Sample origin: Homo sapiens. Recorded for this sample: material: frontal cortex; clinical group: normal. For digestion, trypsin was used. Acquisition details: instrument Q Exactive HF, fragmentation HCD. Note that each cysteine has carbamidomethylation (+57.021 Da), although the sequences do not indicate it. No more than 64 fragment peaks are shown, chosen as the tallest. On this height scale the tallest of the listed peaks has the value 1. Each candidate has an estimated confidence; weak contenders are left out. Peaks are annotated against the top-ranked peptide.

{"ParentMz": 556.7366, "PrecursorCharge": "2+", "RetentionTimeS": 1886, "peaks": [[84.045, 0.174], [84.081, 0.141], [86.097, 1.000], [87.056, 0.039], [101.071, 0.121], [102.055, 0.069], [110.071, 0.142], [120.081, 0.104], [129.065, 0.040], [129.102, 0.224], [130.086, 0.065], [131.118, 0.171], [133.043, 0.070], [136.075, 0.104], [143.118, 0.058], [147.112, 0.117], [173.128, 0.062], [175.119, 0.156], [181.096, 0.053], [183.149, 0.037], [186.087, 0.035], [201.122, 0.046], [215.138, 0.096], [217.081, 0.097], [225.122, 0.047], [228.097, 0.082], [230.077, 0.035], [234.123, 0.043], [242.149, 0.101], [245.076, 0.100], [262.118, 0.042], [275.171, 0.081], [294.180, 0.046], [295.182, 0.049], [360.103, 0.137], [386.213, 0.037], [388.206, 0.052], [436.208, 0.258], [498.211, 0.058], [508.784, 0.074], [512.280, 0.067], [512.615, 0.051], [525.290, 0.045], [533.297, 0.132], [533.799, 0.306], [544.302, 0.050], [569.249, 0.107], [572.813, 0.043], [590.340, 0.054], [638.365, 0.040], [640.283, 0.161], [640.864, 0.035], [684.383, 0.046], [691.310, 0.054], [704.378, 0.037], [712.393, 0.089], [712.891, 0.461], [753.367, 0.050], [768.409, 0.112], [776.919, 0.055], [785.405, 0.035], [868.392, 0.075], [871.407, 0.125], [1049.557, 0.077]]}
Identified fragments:
mz,ion
175.12,y1
498.21,y3
569.25,y4
640.28,y5
753.37,y6
868.39,y7
245.08,b2
360.10,b3
217.08,a2
84.05,imm E-H2O
86.10,imm L/I
102.06,imm E
133.04,imm C(cam)
136.08,imm Y
Sequence: DEDLAAYCR
Reliability: very strong, 99%
Other candidates: nothing close
Monoisotopic mass: 1111.4604 Da
Precursor mass error: -1.6 ppm
Cleavages seen: 6 of 8
Protein match: 2',3'-cyclic-nucleotide 3'-phosphodiesterase (CNP, P09543)
Order not fixed by the main ion series: D1-E2, Y7-C8